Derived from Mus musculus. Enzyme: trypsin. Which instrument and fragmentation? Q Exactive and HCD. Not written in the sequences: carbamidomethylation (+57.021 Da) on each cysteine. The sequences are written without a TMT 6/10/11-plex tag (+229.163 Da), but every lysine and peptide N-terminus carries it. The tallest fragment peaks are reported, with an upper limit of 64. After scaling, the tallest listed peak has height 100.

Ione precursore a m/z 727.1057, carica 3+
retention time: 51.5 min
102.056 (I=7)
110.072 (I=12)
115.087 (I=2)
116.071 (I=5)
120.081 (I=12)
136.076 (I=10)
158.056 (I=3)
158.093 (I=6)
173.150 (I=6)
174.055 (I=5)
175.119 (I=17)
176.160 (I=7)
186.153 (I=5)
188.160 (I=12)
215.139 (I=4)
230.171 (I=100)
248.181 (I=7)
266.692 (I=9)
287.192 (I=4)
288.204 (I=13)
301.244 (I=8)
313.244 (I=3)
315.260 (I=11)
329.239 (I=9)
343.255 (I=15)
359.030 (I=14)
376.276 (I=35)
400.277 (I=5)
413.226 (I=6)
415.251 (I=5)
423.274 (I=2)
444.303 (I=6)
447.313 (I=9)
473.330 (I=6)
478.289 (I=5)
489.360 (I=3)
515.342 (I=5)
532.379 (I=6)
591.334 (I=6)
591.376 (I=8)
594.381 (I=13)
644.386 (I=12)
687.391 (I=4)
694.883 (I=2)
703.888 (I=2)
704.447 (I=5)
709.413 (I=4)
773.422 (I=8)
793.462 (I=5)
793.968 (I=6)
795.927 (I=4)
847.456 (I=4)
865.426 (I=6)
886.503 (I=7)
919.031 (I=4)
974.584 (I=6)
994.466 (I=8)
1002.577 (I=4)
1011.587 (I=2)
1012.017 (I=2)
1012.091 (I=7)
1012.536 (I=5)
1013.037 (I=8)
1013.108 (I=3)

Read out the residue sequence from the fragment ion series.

For the precursor at m/z 727.1057 in charge state 3+, the neutral mass is 2178.295 Da.

y series, read from the C-terminus, beginning at water plus a proton (19.018):
y1 376.276: +357.258 = K(+229.16)
y2 447.313: +71.037 = A
y3 594.381: +147.068 = F
y4 709.413: +115.032 = D
Spacing between the final y ion and MH+: 1469.89 = a gap (residues unknown)

The b ions, taken from the N-terminus, build up from a proton (1.007):
b1 343.255: +342.248 = L/I with the terminal +229.16
b2 444.303: +101.048 = T
b3 515.342: +71.039 = A
b4 644.386: +129.044 = E
b5 773.422: +129.036 = E
b6 886.503: +113.081 = L/I

The complement of y 709.413 lies 584.39 from b 886.503: a gap (residues unknown)

So far the sequence reads LTAEEL<gap 584.39>DFAK, with masses in place of the unread parts. Mass does not tell L from I, so L stands for either.

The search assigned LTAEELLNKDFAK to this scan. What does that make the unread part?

Gap 584.39 -> LNK[TMT6plex] (584.385)
Whole peptide: calculated 2178.287 Da, measured 2178.295.

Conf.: 99%
Ions assigned: immonium E = 102.056, immonium F = 120.081, cleaved tag = 230.171, a1 = 315.260, b1 = 343.255, y1 = 376.276, b2 = 444.303, y2 = 447.313, b3 = 515.342, y3 = 594.381, b4 = 644.386, y4 = 709.413, b5 = 773.422, b10++ = 793.462, b10++ iso1 = 793.968, b6 = 886.503, y12++ = 919.031